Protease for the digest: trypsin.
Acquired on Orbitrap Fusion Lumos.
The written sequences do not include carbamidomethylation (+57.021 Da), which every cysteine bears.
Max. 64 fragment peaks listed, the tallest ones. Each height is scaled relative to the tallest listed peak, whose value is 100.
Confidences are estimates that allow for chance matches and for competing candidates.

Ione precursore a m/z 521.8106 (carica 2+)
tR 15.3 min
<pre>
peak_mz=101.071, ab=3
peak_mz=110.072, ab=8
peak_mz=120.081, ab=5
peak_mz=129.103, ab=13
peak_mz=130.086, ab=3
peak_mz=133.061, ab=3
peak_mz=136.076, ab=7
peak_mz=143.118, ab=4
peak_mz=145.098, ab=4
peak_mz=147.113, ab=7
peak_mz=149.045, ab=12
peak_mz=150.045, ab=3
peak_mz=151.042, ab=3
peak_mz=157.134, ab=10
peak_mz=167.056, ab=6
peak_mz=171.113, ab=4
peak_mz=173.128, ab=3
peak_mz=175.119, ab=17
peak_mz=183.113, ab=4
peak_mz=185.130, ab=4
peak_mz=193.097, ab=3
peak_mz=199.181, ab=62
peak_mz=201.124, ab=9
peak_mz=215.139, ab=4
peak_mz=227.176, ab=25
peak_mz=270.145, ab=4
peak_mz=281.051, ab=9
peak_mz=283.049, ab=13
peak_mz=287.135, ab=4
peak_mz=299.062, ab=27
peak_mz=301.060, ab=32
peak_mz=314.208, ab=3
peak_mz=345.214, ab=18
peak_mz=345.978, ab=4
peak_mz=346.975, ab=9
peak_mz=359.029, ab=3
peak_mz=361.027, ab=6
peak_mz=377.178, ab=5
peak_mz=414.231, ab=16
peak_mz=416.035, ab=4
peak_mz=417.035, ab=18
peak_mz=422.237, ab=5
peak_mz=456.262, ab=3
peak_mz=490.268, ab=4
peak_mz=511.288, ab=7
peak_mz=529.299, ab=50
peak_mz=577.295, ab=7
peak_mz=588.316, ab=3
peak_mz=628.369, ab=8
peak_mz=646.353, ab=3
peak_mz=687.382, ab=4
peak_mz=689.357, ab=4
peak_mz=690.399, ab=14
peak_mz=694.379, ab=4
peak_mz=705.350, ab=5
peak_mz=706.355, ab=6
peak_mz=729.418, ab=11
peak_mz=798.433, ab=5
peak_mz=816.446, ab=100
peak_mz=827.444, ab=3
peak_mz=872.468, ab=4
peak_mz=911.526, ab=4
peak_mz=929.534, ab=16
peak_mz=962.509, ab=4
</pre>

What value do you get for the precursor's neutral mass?
The m/z less the proton mass (1.00728), all multiplied by 2, is 1041.607 Da.

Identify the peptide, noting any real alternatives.
ILSTVPSPTK, 0.99

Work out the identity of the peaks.
ion	m/z
y8	816.446
a2	199.181
y5	529.299
b2	227.176
y3	345.214
y9	929.534
y4-H2O	414.231
y1-H2O	129.103
y7	729.418
internal LS	201.124
y6	628.369
y5-H2O	511.288
y1	147.113
y8-H2O	798.433
internal LS-H2O	183.113
y9-H2O	911.526
y1-NH3	130.086
y9-H2O++	456.262
internal LS-CO	173.128
b3	314.208

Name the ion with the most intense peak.
m/z 816.446 is due to y8, that is, the last 8 residues (STVPSPTK), charge 1+.

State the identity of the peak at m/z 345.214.
The peak at m/z 345.214 belongs to y3, i.e. the last 3 residues (PTK), charge 1+.

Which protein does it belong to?
Deoxycytidylate deaminase-related protein (VC_0175, Q9KVH1), residues 12 to 21.